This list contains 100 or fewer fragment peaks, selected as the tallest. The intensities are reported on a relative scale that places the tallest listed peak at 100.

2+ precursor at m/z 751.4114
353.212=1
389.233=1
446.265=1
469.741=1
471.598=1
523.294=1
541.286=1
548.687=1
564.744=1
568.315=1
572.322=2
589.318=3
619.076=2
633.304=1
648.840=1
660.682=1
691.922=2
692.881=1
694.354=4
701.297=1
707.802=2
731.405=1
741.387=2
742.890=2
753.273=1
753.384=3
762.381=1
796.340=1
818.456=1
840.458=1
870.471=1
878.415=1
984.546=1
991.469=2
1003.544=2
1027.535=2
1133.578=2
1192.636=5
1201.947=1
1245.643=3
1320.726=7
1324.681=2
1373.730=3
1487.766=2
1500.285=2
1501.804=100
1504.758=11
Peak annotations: precursor (1501.804), b10 (1320.726), b9 (1192.636), y10 (1373.730), y9 (1245.643), precursor-NH3^2 (742.890), y7 (1003.544), b8-H2O (1027.535), b8^2 (523.294), b3-NH3 (353.212), y6 (840.458), b6 (818.456)
Proposed sequence: KQIEYRNLFKY [fairly confident, 90%]
Modifications: none
Monoisotopic mass: 1500.8089 Da
Precursor error: -0.4 ppm
Matched intensity: 67%
Bond coverage: 8 of 10
Species: Homo sapiens
Measured neutral mass: 1500.808 Da
Residues the ladder does not order: I3-E4, N7-L8

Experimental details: The sample material stems from Homo sapiens. Sample conditions: material: pleural effusion cells; clinical group: epithelioid malignant pleural mesothelioma; extract: HLA class I peptides (W6/32 immunoprecipitation). The peptides were not produced by a protease digestion step. Source instrument: Bruker Daltonics timsTOF series.